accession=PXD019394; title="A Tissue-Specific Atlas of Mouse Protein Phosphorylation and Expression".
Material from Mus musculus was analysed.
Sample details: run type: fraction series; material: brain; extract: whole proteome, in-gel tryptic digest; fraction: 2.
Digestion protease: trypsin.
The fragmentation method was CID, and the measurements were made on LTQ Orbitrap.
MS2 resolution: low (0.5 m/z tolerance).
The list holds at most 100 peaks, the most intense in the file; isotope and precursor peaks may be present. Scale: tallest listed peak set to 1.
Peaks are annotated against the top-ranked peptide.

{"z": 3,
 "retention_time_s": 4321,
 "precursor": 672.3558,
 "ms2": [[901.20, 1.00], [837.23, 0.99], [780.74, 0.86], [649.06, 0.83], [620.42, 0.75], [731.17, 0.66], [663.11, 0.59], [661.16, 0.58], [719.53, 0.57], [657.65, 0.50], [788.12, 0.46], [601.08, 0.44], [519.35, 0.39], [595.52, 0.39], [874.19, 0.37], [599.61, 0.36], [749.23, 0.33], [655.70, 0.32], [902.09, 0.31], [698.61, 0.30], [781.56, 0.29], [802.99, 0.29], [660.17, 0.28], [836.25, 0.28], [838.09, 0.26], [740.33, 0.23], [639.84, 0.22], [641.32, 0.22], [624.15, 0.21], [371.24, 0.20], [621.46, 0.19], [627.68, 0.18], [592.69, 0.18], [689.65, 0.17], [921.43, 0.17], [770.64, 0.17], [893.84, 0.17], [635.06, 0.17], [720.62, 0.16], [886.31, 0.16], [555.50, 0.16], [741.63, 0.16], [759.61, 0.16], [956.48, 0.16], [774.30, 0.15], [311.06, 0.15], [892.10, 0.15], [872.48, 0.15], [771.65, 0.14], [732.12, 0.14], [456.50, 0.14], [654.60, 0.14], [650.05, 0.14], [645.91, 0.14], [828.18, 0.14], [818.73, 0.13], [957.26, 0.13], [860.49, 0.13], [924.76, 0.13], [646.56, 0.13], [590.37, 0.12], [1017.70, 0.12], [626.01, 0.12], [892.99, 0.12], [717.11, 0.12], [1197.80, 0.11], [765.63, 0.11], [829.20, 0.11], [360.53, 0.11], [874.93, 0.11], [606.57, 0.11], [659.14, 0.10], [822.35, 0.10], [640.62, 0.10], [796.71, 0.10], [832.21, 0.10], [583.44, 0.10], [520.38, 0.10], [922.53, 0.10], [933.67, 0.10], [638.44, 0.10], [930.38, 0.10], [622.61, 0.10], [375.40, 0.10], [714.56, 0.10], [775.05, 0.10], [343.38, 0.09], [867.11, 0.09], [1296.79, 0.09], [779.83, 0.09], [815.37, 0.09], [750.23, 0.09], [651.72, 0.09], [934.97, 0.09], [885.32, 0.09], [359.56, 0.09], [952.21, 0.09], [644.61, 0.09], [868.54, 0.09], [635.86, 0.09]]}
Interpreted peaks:
519.35: y4
620.42: y5
719.53: y6
933.67: y8
657.65: y11^2+
731.17: y12^2+
780.74: y13^2+
837.23: y14^2+
901.20: y15^2+
601.08: y15^3+
343.38: b3
456.50: b4
555.50: b5
759.61: b7
1197.80: b10
599.61: b10^2+
1296.79: b11
649.06: b11^2+
698.61: b12^2+
749.23: b13^2+
520.38: y4 isotope
621.46: y5 isotope
720.62: y6 isotope
Leading candidate: LTQIVFGHWDVVTC[Carbamidomethyl]LAR
Match confidence: confident, 99%
Error: -0.1 ppm
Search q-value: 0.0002
From protein: Neurobeachin (Nbea, Q9EPN1)
Species: Mus musculus
Observed mass: 2014.046 Da